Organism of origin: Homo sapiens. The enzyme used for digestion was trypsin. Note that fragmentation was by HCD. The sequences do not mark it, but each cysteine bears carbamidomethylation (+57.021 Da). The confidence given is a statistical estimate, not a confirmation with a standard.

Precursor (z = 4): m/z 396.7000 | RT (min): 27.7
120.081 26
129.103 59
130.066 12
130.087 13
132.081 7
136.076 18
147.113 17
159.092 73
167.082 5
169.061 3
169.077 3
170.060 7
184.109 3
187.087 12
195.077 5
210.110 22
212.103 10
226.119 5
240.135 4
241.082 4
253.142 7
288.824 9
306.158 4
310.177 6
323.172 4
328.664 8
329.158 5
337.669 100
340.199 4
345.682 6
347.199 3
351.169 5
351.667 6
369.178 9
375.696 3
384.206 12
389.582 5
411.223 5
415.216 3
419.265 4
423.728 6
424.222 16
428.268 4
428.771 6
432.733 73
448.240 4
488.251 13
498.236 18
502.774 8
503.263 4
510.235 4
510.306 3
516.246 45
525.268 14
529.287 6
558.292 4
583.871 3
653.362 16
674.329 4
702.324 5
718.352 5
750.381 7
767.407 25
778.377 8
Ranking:
1. EEKFWPNKNTYK	very high, 99%
Formula: C74H106N18O21
Calculated mass: 1582.7780 Da
Precursor error: -4.5 ppm
Matched intensity: 60%
Bonds covered: 7 of 11
Precursor neutral mass: 1582.771 Da
Order taken from the database: E1-W5
Marked peaks: 147.113 = y1, 310.177 = y2, 411.223 = y3, 525.268 = y4, 653.362 = y5, 767.407 = y6, 384.206 = y6^2, 432.733 = y7^2, 288.824 = y7^3, 129.103 = y1-H2O, 130.087 = y1-NH3, 750.381 = y6-NH3, 375.696 = y6-NH3^2, 423.728 = y7-H2O^2, 424.222 = y7-NH3^2, 241.082 = b2-H2O, 369.178 = b3-H2O, 516.246 = b4-H2O, 702.324 = b5-H2O, 351.667 = b5-H2O^2, 184.109 = int. PN-CO, 212.103 = int. PN, 340.199 = int. PNK, 718.352 = int. PNKNTY, 120.081 = imm. F, 136.076 = imm. Y, 159.092 = imm. W